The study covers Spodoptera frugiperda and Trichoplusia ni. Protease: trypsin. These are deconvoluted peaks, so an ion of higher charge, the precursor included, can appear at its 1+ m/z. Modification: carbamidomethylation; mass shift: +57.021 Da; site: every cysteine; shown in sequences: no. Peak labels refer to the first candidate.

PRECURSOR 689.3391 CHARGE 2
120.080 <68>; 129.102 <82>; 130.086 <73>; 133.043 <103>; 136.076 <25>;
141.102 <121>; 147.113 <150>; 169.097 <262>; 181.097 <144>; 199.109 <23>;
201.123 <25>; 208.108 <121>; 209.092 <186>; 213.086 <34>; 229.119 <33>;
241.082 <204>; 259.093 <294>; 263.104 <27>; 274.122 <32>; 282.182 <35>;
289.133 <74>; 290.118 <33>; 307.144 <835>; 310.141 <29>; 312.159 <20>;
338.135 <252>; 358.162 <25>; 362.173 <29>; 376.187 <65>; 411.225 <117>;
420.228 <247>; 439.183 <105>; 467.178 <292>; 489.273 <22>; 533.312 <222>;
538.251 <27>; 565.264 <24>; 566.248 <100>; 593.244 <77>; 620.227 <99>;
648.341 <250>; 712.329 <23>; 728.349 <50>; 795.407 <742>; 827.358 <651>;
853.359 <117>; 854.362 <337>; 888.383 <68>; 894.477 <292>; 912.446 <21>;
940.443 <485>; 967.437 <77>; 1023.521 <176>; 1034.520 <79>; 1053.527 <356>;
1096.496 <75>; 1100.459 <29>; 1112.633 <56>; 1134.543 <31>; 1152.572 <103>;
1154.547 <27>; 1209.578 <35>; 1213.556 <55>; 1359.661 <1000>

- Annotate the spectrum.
  y1: 147.11
y2: 307.14
y3: 420.23
y4: 533.31
y5: 648.34
y6: 795.41
y7: 894.48
y8: 1023.52
y9: 1152.57
y1-H2O: 129.10
y1-NH3: 130.09
y2-H2O: 289.13
y2-NH3: 290.12
y9-H2O: 1134.54
b2-H2O: 208.11
b2-NH3: 209.09
b3-NH3: 338.14
b4-NH3: 467.18
b5-H2O: 565.26
b5-NH3: 566.25
b6-H2O: 712.33
b7-H2O: 827.36
b8-H2O: 940.44
b9-H2O: 1053.53
b10-H2O: 1213.56
internal-EV-CO: 201.12
internal-EV: 229.12
internal-EE-H2O: 241.08
internal-EE: 259.09
internal-FD: 263.10
internal-IC: 274.12
internal-EEV: 358.16
internal-VFD: 362.17
internal-EVF: 376.19
internal-FDII: 489.27
F immonium: 120.08
C(cam) immonium: 133.04

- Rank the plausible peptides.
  {"QPEEVFDIICK": "99%"}

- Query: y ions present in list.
  y1, y2, y3, y4, y5, y6, y7, y8 and y9.

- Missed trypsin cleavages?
  There are none.

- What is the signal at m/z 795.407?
  m/z 795.407 is assigned as y6, that is, the last 6 residues (FDIICK), charge 1+.